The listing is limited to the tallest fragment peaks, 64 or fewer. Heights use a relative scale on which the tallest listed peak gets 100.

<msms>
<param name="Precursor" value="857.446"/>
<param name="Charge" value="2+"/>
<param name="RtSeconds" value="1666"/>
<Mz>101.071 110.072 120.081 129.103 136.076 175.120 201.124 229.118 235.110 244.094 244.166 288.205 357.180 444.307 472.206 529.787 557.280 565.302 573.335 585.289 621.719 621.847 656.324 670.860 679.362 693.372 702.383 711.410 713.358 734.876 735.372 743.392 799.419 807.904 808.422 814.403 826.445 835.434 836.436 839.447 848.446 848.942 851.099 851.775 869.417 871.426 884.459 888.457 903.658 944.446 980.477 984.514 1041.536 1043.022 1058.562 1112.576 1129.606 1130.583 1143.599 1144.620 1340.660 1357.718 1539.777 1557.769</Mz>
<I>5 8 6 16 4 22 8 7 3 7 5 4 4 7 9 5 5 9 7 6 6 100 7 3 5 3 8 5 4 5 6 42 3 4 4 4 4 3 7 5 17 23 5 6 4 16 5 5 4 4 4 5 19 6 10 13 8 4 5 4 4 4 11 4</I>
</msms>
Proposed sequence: VEQDLAGLGEEELRR
How sure: 0.99
Mods: none; Chemical formula: C71H120N22O27; Bond coverage: 11 of 14; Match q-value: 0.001; Organism: Acididesulfobacillus acetoxydans; Observed mass: 1712.877 Da; Peptide ends: one end was not made by the enzyme; Residues the ladder does not order: G9-E10, L13-R14
Fragment assignments: 175.12: y1, 444.31: y3, 702.38: y5, 888.46: y7, 1058.56: y9, 529.79: y9^2, 1129.61: y10, 565.30: y10^2, 621.85: y11^2, 1357.72: y12, 679.36: y12^2, 743.39: y13^2, 807.90: y14^2, 229.12: b2, 357.18: b3, 472.21: b4, 585.29: b5, 656.32: b6, 713.36: b7, 826.45: b8, 1539.78: b14, 814.40: y6-17, 871.43: y7-17, 984.51: y8-17, 1041.54: y9-17, 1112.58: y10-17, 670.86: y12-17^2, 734.88: y13-17^2, 808.42: b8-18, 201.12: a2, 848.45: prec-18^2, 848.94: prec-17^2, 244.09: int. QD, 101.07: imm(Q), 735.37: y13-17^2 iso1

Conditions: Derived from Acididesulfobacillus acetoxydans. Experimental condition: strain: DSM 29876; material: cells; medium: anoxic basal medium with glycerol and yeast extract; time: mid-exponential phase; treatment: nitrate as electron acceptor (20 mM nitrate). Enzyme: trypsin. The fragmentation method was HCD, and the measurements were made on Orbitrap Exploris 480.